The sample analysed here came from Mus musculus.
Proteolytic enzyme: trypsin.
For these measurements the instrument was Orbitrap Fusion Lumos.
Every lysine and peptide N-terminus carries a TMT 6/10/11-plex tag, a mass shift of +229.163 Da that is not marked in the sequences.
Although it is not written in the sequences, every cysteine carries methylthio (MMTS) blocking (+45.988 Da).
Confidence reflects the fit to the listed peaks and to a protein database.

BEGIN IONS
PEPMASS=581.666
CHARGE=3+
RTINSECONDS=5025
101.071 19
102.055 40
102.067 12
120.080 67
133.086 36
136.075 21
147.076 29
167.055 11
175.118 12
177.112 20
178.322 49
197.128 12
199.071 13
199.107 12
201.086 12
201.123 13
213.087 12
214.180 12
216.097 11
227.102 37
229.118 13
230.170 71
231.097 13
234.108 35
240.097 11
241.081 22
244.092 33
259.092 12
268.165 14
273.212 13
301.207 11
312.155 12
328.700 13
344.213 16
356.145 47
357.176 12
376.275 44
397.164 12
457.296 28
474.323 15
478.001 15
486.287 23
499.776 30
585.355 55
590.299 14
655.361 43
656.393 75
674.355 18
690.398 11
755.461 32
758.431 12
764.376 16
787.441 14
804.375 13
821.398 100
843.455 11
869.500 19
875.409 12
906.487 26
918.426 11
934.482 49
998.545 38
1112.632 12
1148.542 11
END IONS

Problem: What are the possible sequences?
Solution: NIQAVNEIIATLSQ, probability 99%

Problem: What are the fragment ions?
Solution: {"imm Q": 101.071, "imm E": 102.055, "y1": 147.076, "y2-18": 216.097, "intact tag": 230.170, "y2": 234.108, "b1": 344.213, "internal NEI": 357.176, "b2": 457.296, "b3": 585.355, "b4": 656.393, "b5": 755.461, "b6": 869.500, "b7": 998.545}

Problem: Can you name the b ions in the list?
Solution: b1, b2, b3, b4, b5, b6 and b7.